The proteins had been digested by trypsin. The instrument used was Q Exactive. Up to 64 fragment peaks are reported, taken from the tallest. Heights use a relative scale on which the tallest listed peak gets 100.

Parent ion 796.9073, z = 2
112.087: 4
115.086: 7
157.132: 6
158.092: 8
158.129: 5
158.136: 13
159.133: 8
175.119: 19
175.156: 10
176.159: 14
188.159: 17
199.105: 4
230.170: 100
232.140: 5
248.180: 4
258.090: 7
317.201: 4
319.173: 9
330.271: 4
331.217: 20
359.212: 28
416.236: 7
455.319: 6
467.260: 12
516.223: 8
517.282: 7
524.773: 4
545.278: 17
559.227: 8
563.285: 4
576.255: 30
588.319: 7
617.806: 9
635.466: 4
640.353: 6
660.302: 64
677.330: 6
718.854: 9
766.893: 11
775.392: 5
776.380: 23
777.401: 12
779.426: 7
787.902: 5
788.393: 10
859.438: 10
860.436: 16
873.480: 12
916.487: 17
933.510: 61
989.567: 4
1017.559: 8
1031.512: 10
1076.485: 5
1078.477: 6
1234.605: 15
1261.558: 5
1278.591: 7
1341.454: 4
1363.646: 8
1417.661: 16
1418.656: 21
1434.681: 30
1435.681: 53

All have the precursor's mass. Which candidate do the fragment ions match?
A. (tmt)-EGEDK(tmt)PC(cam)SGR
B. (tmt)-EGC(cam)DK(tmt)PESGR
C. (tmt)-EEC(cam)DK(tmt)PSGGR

The answer is A, (tmt)-EGEDK(tmt)PC(cam)SGR. Series b and y, matched ions: 14 for A, 11 for B and 5 for C.

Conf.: firm
Ion assignments:
230.170 cleaved tag
660.302 b(4)
933.510 y(6)
576.255 y(5)
359.212 b(1)
331.217 a(1)
175.119 y(1)
545.278 b(3)
916.487 y(6)-NH3
1234.605 y(9)
467.260 y(6)^2
788.393 precursor-NH3^2
1031.512 y(7)-NH3
319.173 y(3)
617.806 y(9)^2
559.227 y(5)-NH3
1017.559 b(5)
158.092 y(1)-NH3
517.282 a(3)
258.090 int PC(cam)
416.236 b(2)
455.319 int K(tmt)P
787.902 precursor-H2O^2
232.140 y(2)
112.087 imm(R-NH3)
989.567 a(5)
524.773 y(7)^2